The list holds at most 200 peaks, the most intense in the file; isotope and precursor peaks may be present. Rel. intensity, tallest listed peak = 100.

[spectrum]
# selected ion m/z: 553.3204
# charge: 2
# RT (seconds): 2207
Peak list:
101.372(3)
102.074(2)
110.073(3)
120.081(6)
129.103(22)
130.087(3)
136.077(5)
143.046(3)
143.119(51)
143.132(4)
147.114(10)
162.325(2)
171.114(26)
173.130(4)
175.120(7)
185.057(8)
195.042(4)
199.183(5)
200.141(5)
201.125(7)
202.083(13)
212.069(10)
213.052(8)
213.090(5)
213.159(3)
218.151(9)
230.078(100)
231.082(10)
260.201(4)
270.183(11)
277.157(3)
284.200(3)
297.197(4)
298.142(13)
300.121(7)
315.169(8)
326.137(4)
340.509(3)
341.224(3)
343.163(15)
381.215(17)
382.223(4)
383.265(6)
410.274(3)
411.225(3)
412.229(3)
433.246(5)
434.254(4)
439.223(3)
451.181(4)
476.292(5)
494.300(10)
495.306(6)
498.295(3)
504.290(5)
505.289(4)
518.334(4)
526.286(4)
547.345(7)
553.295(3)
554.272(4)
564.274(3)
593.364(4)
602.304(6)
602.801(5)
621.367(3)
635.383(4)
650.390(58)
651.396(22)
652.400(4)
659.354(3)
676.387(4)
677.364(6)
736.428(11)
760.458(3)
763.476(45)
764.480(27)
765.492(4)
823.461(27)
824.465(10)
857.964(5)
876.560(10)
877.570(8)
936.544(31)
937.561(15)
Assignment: DNILGVLYAK, 0.99
Mods: none | Formula: C51H84N12O15
Ions assigned: 129.10 [y1-H2O], 130.09 [y1-NH3], 136.08 [imm. Y], 143.12 [LG-CO internal], 147.11 [y1], 171.11 [LG internal], 200.14 [y2-H2O], 201.13 [y2-NH3], 202.08 [a2], 212.07 [b2-H2O], 213.05 [b2-NH3], 213.16 [VL internal], 218.15 [y2], 230.08 [b2], 231.08 [b2 13C], 270.18 [LGV internal], 277.16 [LY internal], 284.20 [ILG internal], 315.17 [a3], 326.14 [b3-NH3], 343.16 [b3], 381.22 [y3], 383.27 [ILGV internal], 433.25 [GVLY internal], 439.22 [b4-NH3], 476.29 [y4-H2O], 494.30 [y4], 495.31 [y4 13C], 593.36 [y5], 650.39 [y6], 651.40 [y6 13C], 652.40 [y6 13C2], 763.48 [y7], 764.48 [y7 13C], 876.56 [y8], 877.57 [y8 13C]

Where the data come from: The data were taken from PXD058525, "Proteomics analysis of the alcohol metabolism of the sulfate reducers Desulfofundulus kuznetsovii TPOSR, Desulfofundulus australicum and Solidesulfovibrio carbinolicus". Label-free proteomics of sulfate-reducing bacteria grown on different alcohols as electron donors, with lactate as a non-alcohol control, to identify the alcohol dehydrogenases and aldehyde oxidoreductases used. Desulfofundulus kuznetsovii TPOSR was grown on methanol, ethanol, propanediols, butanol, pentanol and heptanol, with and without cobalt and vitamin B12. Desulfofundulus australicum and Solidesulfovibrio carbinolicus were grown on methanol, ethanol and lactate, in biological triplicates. Mid-exponential cells pelleted, sonicated, reduced (DTT), urea-denatured, acrylamide-alkylated, protein aggregation capture on magnetic beads, on-bead trypsin digestion, C8 cleanup; label-free nLC-MS/MS on Orbitrap Exploris 480. Conditions of this sample: material: cells; genotype: wild type; treatment: electron donor: methanol; dose: 20 mM; medium: sulfate basal medium with cobalt and vitamin B12; time: mid-exponential phase. Proteolysis: trypsin. The measurements used Orbitrap Exploris 480 as the mass spectrometer and HCD for fragmentation.